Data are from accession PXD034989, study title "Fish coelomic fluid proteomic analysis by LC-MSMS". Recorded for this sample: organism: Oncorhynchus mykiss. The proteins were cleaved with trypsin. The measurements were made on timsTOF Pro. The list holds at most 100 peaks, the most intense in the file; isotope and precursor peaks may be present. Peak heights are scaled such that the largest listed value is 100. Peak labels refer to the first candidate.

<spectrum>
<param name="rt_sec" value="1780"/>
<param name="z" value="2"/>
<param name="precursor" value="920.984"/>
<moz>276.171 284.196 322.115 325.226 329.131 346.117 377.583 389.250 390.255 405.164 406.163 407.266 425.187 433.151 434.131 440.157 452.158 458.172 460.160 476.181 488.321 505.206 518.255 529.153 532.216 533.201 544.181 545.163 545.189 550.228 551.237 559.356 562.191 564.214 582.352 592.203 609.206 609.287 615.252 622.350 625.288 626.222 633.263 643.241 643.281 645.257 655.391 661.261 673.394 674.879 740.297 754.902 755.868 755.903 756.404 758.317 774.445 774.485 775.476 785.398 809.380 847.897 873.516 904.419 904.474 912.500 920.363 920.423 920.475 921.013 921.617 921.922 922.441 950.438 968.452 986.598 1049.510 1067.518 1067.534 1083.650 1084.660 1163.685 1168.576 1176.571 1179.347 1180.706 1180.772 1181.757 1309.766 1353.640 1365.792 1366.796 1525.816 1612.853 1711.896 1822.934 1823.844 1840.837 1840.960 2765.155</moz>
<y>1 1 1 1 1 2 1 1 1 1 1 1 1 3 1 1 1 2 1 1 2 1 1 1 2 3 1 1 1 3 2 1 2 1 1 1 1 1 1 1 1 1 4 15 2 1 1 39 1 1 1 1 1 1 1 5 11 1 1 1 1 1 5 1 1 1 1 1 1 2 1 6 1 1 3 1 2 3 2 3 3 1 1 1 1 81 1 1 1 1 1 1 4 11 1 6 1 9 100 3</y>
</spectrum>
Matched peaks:
m/z 1840.96: parent
m/z 1180.71: y11
m/z 661.26: b6
m/z 1612.85: y15
m/z 774.45: y7
m/z 873.52: y8
m/z 758.32: b7
m/z 633.26: a6
m/z 1525.82: y14
m/z 1067.52: b10
m/z 1083.65: y10
m/z 433.15: int(SC[Carbamidomethyl]GQ)
m/z 968.45: b9
m/z 1084.66: y10 iso1
m/z 533.20: b5
m/z 458.17: b4-H2O
m/z 488.32: y4
m/z 1049.51: b10-H2O
m/z 346.12: int(C[Carbamidomethyl]GQ)
m/z 740.30: b7-H2O
m/z 559.36: y5
m/z 1365.79: y13
m/z 1366.80: y13 iso1
m/z 950.44: b9-H2O
m/z 389.25: y3
m/z 476.18: b4
m/z 1353.64: b13
m/z 1163.69: y11-NH3
m/z 407.27: int(PPLV)
m/z 276.17: y2
m/z 1168.58: b11
m/z 674.88: y13-NH3++
m/z 986.60: y9
m/z 655.39: y6-H2O
m/z 390.26: y3 iso1
m/z 673.39: y6
m/z 754.90: y14-NH3++
m/z 284.20: int(AVI)
m/z 505.21: a5
Leading candidate: EVSC[Carbamidomethyl]GQPPLVTNAVITR (99%)
PTMs: carbamidomethylation on C4
Protein match: Sushi domain-containing protein (GSONMT00033138001, A0A060YQ67)
Position in protein: 147-163
Neutral mass: 1839.953 Da
Residues whose order the peaks leave open: E1-V2, T16-R17